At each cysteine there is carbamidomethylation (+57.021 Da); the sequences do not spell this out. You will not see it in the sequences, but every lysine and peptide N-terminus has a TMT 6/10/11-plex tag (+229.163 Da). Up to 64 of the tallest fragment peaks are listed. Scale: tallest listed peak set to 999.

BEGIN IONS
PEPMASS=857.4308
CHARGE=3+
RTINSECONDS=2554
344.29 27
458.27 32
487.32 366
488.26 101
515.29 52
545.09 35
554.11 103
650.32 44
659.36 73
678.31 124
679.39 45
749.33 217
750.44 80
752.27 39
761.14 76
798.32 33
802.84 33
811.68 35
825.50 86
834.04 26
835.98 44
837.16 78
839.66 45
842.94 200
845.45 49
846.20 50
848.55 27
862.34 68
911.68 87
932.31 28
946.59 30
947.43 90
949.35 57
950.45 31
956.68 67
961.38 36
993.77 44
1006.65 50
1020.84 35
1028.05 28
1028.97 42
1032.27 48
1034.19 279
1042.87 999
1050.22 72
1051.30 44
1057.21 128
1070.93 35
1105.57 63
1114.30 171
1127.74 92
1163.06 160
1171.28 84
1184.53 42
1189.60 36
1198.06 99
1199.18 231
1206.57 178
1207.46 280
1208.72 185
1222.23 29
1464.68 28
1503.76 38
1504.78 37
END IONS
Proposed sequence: NNGYAISTPTSEQYRGDGIAAR
ID confidence: very high
Modified residues: only the fixed ones
Molecular formula: C106[13C]4H173N32[15N]O38
Matched intensity: 56%
Cleavages seen: 14 of 21
Protein match: 2-oxoisovalerate dehydrogenase subunit alpha, mitochondrial (BCKDHA, P12694)
Observed mass: 2569.271 Da
Order not shown by the fragments: P9-E12, Q13-R15, G16-D17, A21-R22
Fragment annotation:
m/z 487.32: y5
m/z 659.36: y7
m/z 554.11: y10 2+
m/z 761.14: y14 2+
m/z 811.68: y15 2+
m/z 911.68: y17 2+
m/z 1057.21: y20 2+
m/z 1114.30: y21 2+
m/z 344.29: b1
m/z 458.27: b2
m/z 515.29: b3
m/z 678.31: b4
m/z 749.33: b5
m/z 862.34: b6
m/z 949.35: b7
m/z 1464.68: b12
m/z 956.68: b15 2+
m/z 1042.87: b17 2+
m/z 1070.93: b18 2+
m/z 1127.74: b19 2+
m/z 1163.06: b20 2+
m/z 798.32: y8-NH3
m/z 961.38: y9-NH3
m/z 845.45: b6-NH3
m/z 947.43: y18 2+ or b15-H2O 2+
m/z 488.26: y5 isotope
m/z 679.39: b4 isotope
m/z 750.44: b5 isotope
m/z 950.45: b7 isotope

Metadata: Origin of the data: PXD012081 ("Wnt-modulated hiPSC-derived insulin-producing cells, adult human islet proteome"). Sampled organism(s): Homo sapiens. Experimental condition: run type: fraction series; material: hiPSC-derived pancreatic endocrine cells and adult pancreatic islets (mixed in TMT pool); extract: basic pH reversed-phase peptide fraction. Digested with trypsin. Mass spectrometer: Orbitrap Fusion. Fragmentation method: CID. The fragment scans are low resolution (about ±0.5 m/z).